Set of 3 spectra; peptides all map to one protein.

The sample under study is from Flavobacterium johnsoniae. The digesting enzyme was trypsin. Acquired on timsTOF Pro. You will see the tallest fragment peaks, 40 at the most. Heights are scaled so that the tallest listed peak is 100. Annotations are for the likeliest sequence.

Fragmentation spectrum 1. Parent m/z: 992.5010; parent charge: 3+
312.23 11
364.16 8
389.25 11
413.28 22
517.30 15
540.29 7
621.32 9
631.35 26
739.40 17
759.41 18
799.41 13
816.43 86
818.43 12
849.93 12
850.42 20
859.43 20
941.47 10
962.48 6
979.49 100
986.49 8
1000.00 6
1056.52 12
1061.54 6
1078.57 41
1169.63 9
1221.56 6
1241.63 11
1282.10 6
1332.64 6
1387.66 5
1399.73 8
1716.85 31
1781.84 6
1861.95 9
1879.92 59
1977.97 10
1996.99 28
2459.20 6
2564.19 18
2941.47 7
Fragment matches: 389.25 is y3+ | 517.30 is y4+ | 631.35 is y5+ | 759.41 is y6+ | 816.43 is y7+ | 979.49 is y8+ | 1078.57 is y9+ | 1241.63 is y10+ | 621.32 is y10++ | 1282.10 is y22++ | 1332.64 is y23++ | 312.23 is b3+ | 413.28 is b4+ | 739.40 is b7+ | 1169.63 is b11+ | 1996.99 is b18+ | 2459.20 is b22+ | 799.41 is y7-NH3+ | 962.48 is y8-NH3+ | 1061.54 is y9-NH3+ | 818.43 is b8-H2O+ | 1399.73 is b13-H2O+ | 1716.85 is b16-H2O+ | 1879.92 is b17-H2O+ | 986.49 is prec-H2O+++
Candidate sequences: {"VLVTPDNPYGLTFDTTYVYGQNQTIR": 0.99}

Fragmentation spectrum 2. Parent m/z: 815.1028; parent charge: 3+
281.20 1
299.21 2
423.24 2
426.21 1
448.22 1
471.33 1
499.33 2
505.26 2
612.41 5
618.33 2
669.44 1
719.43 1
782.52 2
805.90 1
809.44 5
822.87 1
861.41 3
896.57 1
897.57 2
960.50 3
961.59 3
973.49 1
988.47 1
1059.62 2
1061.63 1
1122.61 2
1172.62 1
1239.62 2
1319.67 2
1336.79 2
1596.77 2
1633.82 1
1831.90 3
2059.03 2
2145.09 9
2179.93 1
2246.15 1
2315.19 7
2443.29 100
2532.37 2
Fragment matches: 505.26 is y4+ | 423.24 is y7++ | 960.50 is y8+ | 1831.90 is y15+ | 2145.09 is y18+ | 2315.19 is y20+ | 499.33 is b5+ | 612.41 is b6+ | 782.52 is b8+ | 896.57 is b9+ | 1059.62 is b10+ | 822.87 is y13-NH3++ | 281.20 is b3-H2O+ | 809.44 is prec-NH3+++ | 2443.29 is prec+ | 448.22 is internal GINY
Candidate sequences: {"KAVSLIGINYFNYDQVIDKDK": 0.99}

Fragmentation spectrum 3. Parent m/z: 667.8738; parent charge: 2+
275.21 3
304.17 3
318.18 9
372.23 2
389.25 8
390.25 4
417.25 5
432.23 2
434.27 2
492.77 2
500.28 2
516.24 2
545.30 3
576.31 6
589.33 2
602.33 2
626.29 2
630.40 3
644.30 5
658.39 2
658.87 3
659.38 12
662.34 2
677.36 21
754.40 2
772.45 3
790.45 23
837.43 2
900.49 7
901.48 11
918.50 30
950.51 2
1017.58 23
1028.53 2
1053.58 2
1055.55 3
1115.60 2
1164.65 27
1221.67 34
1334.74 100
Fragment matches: 275.21 is y2+ | 576.31 is y4+ | 677.36 is y5+ | 790.45 is y6+ | 918.50 is y7+ | 1017.58 is y8+ | 1164.65 is y9+ | 1221.67 is y10+ | 318.18 is b3+ | 417.25 is b4+ | 545.30 is b5+ | 658.39 is b6+ | 372.23 is y3-H2O+ | 772.45 is y6-H2O+ | 900.49 is y7-H2O+ | 901.48 is y7-NH3+ | 500.28 is y8-H2O++ | 602.33 is y10-H2O++ | 389.25 is a4+ | 630.40 is a6+ | 658.87 is prec-H2O++ | 659.38 is prec-NH3++ | 1334.74 is prec+ | 304.17 is internal GFV | 432.23 is internal GFVQ | 516.24 is internal LTWD
Candidate sequences: {"IGFVQLTWDKK": 0.99}

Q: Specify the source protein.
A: Outer membrane receptor for ferrienterochelin and colicins (SAMN05444388_108106, A0A1M5RDD6).

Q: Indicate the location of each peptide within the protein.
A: KAVSLIGINYFNYDQVIDKDK (260-280), IGFVQLTWDKK (386-396), VLVTPDNPYGLTFDTTYVYGQNQTIR (715-740).

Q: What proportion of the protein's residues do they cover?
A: 8%, that is 58 of 750 residues.